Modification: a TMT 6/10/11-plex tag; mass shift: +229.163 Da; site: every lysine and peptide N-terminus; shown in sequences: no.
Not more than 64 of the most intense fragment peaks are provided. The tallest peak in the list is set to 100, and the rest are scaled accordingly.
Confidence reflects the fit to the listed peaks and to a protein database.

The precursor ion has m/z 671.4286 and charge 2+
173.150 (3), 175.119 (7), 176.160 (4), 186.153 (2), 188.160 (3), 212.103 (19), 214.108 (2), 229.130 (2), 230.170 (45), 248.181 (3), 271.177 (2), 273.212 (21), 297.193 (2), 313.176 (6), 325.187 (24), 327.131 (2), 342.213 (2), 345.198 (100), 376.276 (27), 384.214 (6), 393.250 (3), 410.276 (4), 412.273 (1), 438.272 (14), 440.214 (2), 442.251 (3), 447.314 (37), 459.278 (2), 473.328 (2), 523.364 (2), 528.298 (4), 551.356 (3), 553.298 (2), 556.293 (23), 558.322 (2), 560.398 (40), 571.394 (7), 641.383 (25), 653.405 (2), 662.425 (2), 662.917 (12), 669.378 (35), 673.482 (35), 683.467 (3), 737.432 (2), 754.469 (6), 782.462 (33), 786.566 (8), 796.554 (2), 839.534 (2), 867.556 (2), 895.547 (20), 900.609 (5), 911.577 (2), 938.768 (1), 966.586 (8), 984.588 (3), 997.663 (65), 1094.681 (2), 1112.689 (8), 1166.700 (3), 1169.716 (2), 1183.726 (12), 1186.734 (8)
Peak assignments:
m/z 345.198: b1
m/z 997.663: y7
m/z 230.170: cleaved tag
m/z 560.398: y3
m/z 447.314: y2
m/z 673.482: y4
m/z 669.378: b4
m/z 782.462: b5
m/z 376.276: y1
m/z 641.383: a4
m/z 325.187: internal-PNI
m/z 556.293: b3
m/z 895.547: b6
m/z 212.103: internal-PN
m/z 438.272: internal-PNII
m/z 662.917: precursor-NH3++
m/z 966.586: b7
m/z 786.566: y5
m/z 754.469: a5
m/z 900.609: y6
m/z 528.298: a3
m/z 551.356: internal-PNIII
m/z 442.251: b2
m/z 662.425: precursor-H2O++
m/z 867.556: a6
Possible identities:
- DPNIIIAK - confident, 99%
Modifications: only the fixed ones | Monoisotopic mass: 1340.8433 Da | Mass error: -0.5 ppm | Matched intensity: 80% | Precursor neutral mass: 1340.843 Da | Order not shown by the fragments: none

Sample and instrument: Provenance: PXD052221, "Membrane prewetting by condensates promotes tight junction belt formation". The specimen is from Canis lupus familiaris. Sample details: strain: MDCK-II. Proteins were proteolysed with trypsin. Mass spectrometer: Orbitrap Fusion Lumos.